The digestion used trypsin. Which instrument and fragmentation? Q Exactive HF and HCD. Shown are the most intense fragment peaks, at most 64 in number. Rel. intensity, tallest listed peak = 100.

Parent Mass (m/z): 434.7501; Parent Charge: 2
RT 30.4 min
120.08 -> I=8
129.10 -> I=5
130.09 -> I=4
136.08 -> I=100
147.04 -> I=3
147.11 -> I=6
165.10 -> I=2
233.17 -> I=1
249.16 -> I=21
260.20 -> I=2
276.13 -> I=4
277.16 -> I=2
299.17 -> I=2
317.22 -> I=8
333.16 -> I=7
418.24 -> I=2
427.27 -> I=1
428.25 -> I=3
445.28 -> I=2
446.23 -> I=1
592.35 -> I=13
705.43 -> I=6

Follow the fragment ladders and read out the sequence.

Taking the precursor at m/z 434.7501 with its charge of 2+, we get a neutral mass of 867.486 Da.

y ladder as read from the C-terminus, with water plus a proton (19.018) as the base:
y1 147.11: +128.09 = K
y2 260.20: +113.09 = L/I
y3 317.22: +57.02 = G
y4 445.28: +128.06 = Q
y5 592.35: +147.07 = F
y6 705.43: +113.08 = L/I
Step from the final y ion to the whole peptide (MH+): 163.06 = Y

The matching peptide is YLFQGLK; 867.485 Da is its calculated mass. The ladders do not distinguish L from I.

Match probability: 0.99
Marked peaks: [(120.08, "F immonium"), (129.10, "y1-H2O"), (130.09, "y1-NH3"), (136.08, "Y immonium"), (147.11, "y1"), (249.16, "a2"), (260.20, "y2"), (276.13, "internal FQ"), (277.16, "b2"), (299.17, "internal QGL"), (317.22, "y3"), (333.16, "internal FQG"), (427.27, "y4-H2O"), (428.25, "y4-NH3"), (445.28, "y4"), (592.35, "y5"), (705.43, "y6")]